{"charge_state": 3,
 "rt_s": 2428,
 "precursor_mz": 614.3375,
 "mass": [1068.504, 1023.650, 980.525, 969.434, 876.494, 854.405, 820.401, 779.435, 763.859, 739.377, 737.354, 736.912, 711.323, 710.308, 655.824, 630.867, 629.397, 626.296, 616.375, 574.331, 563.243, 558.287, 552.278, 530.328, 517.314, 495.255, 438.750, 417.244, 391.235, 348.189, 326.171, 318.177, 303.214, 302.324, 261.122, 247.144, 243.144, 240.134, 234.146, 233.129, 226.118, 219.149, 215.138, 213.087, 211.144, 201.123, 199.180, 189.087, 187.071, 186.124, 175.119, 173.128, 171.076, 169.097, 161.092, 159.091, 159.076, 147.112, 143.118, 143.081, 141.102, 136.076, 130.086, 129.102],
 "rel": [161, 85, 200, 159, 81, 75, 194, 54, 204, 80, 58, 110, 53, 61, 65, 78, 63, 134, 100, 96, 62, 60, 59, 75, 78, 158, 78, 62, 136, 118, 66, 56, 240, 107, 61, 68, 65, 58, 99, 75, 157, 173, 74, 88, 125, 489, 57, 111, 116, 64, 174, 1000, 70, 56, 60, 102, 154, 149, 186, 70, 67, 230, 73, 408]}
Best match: DASTGEEKPLAIVLVGNK (fairly confident)
PTMs: none | Theoretical neutral mass: 1839.9942 Da | Precursor error: -1.9 ppm | Share of listed intensity explained: 16% | Bond coverage: 7 of 17 | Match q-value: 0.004
Peak labels:
y(1)-H2O 129.102
y(1)-NH3 130.086
y(1) 147.112
a(2) 159.076
b(2) 187.071
y(2)-H2O 243.144
y(3) 318.177
y(4) 417.244
y(5) 530.328
y(6) 629.397
y(10) 1023.650

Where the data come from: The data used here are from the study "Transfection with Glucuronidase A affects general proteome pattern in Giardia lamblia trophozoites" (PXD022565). Species of origin: Giardia duodenalis assemblage B. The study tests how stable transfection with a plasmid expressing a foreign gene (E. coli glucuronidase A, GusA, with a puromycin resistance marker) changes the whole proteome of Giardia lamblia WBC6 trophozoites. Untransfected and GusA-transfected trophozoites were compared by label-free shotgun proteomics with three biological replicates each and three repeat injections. The sample: strain: WBC6; material: trophozoites; genotype: wild type (untransfected); medium: modified TYI-S-33. Digestion was done with trypsin. Recorded with HCD fragmentation (instrument: Q Exactive HF).